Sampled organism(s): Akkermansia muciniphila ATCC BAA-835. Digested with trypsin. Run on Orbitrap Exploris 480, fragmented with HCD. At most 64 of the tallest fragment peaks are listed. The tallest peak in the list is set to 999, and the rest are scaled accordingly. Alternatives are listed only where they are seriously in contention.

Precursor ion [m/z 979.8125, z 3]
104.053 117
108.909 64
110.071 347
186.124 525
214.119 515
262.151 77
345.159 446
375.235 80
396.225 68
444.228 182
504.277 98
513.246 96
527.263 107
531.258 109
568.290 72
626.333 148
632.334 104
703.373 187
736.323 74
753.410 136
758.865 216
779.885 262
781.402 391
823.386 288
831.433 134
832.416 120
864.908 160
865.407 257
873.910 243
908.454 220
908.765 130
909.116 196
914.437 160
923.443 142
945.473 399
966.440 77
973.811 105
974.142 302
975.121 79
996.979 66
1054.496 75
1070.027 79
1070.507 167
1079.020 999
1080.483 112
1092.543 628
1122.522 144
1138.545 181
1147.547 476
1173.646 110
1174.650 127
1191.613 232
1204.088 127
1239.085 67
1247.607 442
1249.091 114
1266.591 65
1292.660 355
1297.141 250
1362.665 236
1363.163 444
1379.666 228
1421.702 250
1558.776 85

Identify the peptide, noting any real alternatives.
NVMVSLHPEDSGIHETVFNQAQELSR, 99%

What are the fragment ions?
* 104.053 = imm M
* 110.071 = imm H
* 186.124 = a2
* 214.119 = b2
* 262.151 = y2
* 345.159 = b3
* 375.235 = y3
* 444.228 = b4
* 504.277 = y4
* 513.246 = b5-H2O
* 531.258 = b5
* 626.333 = b6-H2O
* 632.334 = y5
* 703.373 = y6
* 753.410 = a7
* 758.865 = b14(2+)
* 779.885 = y13(2+)
* 781.402 = b7
* 823.386 = b15(2+)
* 831.433 = y7
* 864.908 = b16-H2O(2+)
* 865.407 = b16-H2O(2+) 13C
* 873.910 = b16(2+)
* 908.454 = y16(2+)
* 914.437 = b17-H2O(2+)
* 923.443 = b17(2+)
* 945.473 = y8
* 973.811 = p-H2O(3+)
* 974.142 = p-NH3(3+)
* 996.979 = b18(2+)
* 1070.507 = y19-NH3(2+)
* 1079.020 = y19(2+)
* 1092.543 = y9
* 1122.522 = b10
* 1138.545 = y20-H2O(2+)
* 1147.547 = y20(2+)
* 1191.613 = y10
* 1204.088 = y21(2+)
* 1239.085 = y22-NH3(2+)
* 1247.607 = y22(2+)
* 1266.591 = b12
* 1292.660 = y11
* 1297.141 = y23(2+)
* 1362.665 = y24(2+)
* 1363.163 = y24(2+) 13C
* 1379.666 = b13
* 1421.702 = y12
* 1558.776 = y13

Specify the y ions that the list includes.
y2, y3, y4, y5, y6, y7, y8, y9, y10, y11, y12, y13, y16, y19, y20, y21, y22, y23 and y24.

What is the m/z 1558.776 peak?
The peak at m/z 1558.776 belongs to y13, i.e. the last 13 residues (HETVFNQAQELSR), charge 1+.

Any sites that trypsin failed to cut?
None present.

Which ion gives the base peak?
The ion observed at m/z 1079.020 is y19(2+). It represents the last 19 residues (PEDSGIHETVFNQAQELSR), charge 2+.